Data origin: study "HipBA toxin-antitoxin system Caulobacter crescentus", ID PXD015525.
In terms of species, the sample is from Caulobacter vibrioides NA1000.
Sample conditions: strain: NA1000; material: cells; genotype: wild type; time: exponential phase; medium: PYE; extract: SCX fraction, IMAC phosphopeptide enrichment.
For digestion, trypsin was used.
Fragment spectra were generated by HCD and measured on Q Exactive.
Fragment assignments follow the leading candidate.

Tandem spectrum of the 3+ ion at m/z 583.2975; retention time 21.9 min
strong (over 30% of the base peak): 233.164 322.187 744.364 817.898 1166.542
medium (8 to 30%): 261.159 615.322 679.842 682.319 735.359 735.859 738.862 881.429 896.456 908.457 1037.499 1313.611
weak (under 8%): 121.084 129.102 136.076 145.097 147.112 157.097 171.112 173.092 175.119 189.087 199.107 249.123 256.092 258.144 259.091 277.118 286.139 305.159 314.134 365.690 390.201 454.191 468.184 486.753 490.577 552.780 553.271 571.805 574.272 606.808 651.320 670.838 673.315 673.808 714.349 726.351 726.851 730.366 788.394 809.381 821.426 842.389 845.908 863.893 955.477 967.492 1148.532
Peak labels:
175.12,y1 +R
322.19,y2 +F
574.27,y4 +HD
730.37,y5 +R
365.69,y5²⁺
486.75,y7²⁺ +IE
571.81,y9²⁺ +GI
615.32,y10²⁺ +S
679.84,y11²⁺ +E
744.36,y12²⁺ +E
817.90,y13²⁺ +F
261.16,b2 +LF
390.20,b3 +E
305.16,y2-NH3
842.39,y6-NH3
955.48,y7-NH3
606.81,y10-NH3²⁺
670.84,y11-H2O²⁺
735.36,y12-H2O²⁺
809.38,y13-NH3²⁺
233.16,a2
171.11,int GI
249.12,int FE-CO
258.14,int SGI
259.09,int EE
277.12,int FE
735.86,y12-H2O²⁺+i
Sequence: LFEESGIIERHDFR (secure, 99%)
Backbone bonds with an ion: 10 of 13 | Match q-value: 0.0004 | Protein match: Ferric uptake regulation protein (fur, A0A0H3C2M1) | Position in protein: 60-73 | Species: Caulobacter vibrioides | Neutral mass: 1746.871 Da